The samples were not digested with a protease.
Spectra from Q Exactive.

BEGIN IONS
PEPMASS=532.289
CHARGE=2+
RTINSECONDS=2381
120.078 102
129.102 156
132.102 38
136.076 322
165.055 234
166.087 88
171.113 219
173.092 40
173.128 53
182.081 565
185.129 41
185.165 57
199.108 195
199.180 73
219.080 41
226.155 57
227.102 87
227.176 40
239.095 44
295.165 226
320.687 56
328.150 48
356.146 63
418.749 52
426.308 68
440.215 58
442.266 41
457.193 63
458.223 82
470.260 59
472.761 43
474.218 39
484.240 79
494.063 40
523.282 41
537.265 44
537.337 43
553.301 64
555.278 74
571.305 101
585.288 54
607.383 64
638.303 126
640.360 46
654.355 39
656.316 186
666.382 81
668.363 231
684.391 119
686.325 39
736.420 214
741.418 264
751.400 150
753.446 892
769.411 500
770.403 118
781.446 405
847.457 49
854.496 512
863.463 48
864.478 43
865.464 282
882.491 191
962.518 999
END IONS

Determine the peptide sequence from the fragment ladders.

The precursor is at m/z 532.289, its charge is 2+, and its neutral mass is 1062.563 Da.

Here is the y series, read from the C-terminus and starting from water plus a proton (19.018):
y1 182.081: +163.063 = Y
y2 295.165: +113.084 = L/I
y? 607.383: +312.218 = perhaps R + R
y? 736.420: +129.037 = E
y? 865.464: +129.044 = E
y? 962.518: +97.054 = P
Difference between MH+ and the last y ion: 101.05 = T

Series: b; read from: N-terminus; start: a proton (1.007):
b2 199.108: +198.101 = maybe P + T; order not shown
b3 328.150: +129.042 = E
b4 457.193: +129.043 = E
b5 585.288: +128.095 = K
b7 769.411: +184.123 = maybe A + L/I; order not shown
b8 882.491: +113.080 = L/I
MH+ - H2O - last b ion: 163.07 = Y

Combined: TPEEK{184.123}LY. These steps give only the mass of each gap. Each L may be isoleucine.

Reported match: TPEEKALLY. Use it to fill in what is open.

184.123 = AL (calculated 184.121)
Total: 1062.560 Da calculated, 1062.563 Da from the precursor.

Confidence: 99%
Assigned peaks: 962.518 = y8+; 182.081 = y1+; 854.496 = a8+; 769.411 = b7+; 136.076 = imm Y; 865.464 = y7+; 741.418 = a7+; 668.363 = internal PEEKAL; 295.165 = y2+; 171.113 = a2+; 736.420 = y6+; 199.108 = b2+; 882.491 = b8+; 751.400 = b7-H2O+; 227.102 = internal PE; 458.223 = internal EEKA; 484.240 = internal PEEK; 555.278 = internal PEEKA; 199.180 = internal LL-CO; 426.308 = internal KALL; 607.383 = y5+; 457.193 = b4+; 356.146 = internal PEE; 585.288 = b5+; 847.457 = y7-H2O+; 328.150 = b3+; 864.478 = b8-H2O+; 472.761 = y8-H2O++; 185.129 = internal AL; 442.266 = internal EKAL; 523.282 = precursor-H2O++; 227.176 = internal LL